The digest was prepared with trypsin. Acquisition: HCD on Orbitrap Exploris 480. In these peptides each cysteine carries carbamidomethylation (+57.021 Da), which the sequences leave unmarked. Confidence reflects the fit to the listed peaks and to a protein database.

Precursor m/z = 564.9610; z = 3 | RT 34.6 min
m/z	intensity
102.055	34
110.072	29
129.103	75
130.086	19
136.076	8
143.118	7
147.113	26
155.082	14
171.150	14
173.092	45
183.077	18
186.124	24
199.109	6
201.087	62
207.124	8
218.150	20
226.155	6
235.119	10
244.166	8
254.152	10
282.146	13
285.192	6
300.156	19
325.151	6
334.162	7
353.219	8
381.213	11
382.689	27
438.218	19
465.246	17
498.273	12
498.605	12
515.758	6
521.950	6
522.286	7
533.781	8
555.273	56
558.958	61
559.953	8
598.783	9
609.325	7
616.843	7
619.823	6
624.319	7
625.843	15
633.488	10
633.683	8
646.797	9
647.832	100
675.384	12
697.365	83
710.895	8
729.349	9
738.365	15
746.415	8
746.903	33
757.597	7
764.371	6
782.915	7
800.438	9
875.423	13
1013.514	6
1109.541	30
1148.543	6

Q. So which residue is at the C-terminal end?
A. Lysine, i.e. K.

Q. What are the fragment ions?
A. y1 (147.11), y2 (218.15), y3 (381.21), y5 (609.33), y6 (738.37), y7 (875.42), y7 2+ (438.22), y9 (1109.54), y9 2+ (555.27), y11 2+ (647.83), y12 2+ (697.37), y12 3+ (465.25), y13 2+ (746.90), y13 3+ (498.27), y14 3+ (521.95), b2 (201.09), b3 (300.16), y1-H2O (129.10), y1-NH3 (130.09), b2-H2O (183.08), b3-H2O (282.15), b8-H2O (800.44), b10-H2O 2+ (533.78), a1 (102.06), a2 (173.09), prec-H2O 3+ (558.96), int. GK (186.12), int. PH-CO (207.12), int. KP (226.16), int. PH (235.12), int. VGK (285.19), Imm-H (110.07), Imm-Y (136.08), y13 3+ isotope (498.61), y14 3+ isotope (522.29)

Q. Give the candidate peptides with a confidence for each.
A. EAVVGKPHHEEVYAK
Confidence in the match: confident, 99%